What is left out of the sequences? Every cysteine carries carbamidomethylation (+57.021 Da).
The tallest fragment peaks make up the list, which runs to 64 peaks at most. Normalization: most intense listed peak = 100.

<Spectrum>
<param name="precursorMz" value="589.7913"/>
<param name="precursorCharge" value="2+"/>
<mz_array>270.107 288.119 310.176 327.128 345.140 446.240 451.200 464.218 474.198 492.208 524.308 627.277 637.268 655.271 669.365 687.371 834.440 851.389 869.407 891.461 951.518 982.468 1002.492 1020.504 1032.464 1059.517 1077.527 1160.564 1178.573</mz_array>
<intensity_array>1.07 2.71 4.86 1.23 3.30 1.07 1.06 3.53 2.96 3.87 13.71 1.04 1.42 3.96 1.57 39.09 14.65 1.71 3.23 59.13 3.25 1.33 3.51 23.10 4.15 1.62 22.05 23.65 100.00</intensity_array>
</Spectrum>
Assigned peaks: y2 +YK at 310.176 | y3 +K[+86.0368] at 524.308 | y4 +Y at 687.371 | y5 +F at 834.440 | y6 +G at 891.461 | y7 +E at 1020.504 | y8 +G at 1077.527 | b3 +TGE at 288.119 | b4 +G at 345.140 | b5 +F at 492.208 | b6 +Y at 655.271 | b7 +K[+86.0368] at 869.407 | b8 +Y at 1032.464 | y4-H2O at 669.365 | y7-H2O at 1002.492 | y8-H2O at 1059.517 | b3-H2O at 270.107 | b4-H2O at 327.128 | b5-H2O at 474.198 | b7-H2O at 851.389 | a6 at 627.277 | precursor at 1178.573
Sequences that fit:
* TGEGFYK[+86.0368]YK, probability 0.90
Mods: hydroxyisobutyrylation on K7; Chemical formula: C56H79N11O17; Bonds covered: 8 of 8; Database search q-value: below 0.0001; Species: Mus musculus; Neutral mass: 1177.568 Da; Residues whose order the peaks leave open: none

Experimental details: The biological source of the sample is Mus musculus. Sample conditions: material: kidney. Protease: trypsin. The mass spectrometer was timsTOF Pro. Fragments with a clear isotope pattern were recalculated as singly charged ions.